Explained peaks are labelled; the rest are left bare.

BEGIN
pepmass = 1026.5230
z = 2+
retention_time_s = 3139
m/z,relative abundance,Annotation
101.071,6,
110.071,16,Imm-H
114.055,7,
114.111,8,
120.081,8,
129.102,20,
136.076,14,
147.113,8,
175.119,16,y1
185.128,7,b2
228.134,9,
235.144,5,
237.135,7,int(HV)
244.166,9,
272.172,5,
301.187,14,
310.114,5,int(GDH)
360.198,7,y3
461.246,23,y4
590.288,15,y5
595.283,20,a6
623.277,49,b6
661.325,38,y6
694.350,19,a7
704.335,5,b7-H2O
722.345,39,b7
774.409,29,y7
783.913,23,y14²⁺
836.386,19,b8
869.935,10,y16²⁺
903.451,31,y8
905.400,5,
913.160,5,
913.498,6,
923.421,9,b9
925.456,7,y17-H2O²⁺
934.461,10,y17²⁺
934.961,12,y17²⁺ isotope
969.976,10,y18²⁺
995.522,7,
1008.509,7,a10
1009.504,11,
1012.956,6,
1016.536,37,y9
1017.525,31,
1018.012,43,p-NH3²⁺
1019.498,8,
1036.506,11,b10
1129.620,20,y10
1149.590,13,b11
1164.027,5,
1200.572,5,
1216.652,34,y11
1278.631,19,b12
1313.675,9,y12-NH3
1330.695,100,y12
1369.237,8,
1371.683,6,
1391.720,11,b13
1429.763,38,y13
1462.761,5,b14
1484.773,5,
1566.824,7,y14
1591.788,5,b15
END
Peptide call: LAEGDHVNSLLEIAETANR
Confidence in the match: high, 99%
Other contenders: none found
Mods: none
Monoisotopic mass: 2051.0283 Da
Precursor mass error: +1.5 ppm
Explained intensity: 78%
Source protein: A-kinase anchor protein 7 isoform gamma (AKAP7, Q9P0M2)
Protein positions: 183-201
Protein's organism: Homo sapiens
Order not shown by the fragments: G4-D5, A17-N18

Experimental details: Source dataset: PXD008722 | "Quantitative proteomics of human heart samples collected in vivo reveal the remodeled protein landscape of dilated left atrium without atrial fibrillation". organism=Homo sapiens. The peptides result from digestion with trypsin. The mass spectrometer used was Q Exactive, with HCD as the fragmentation method.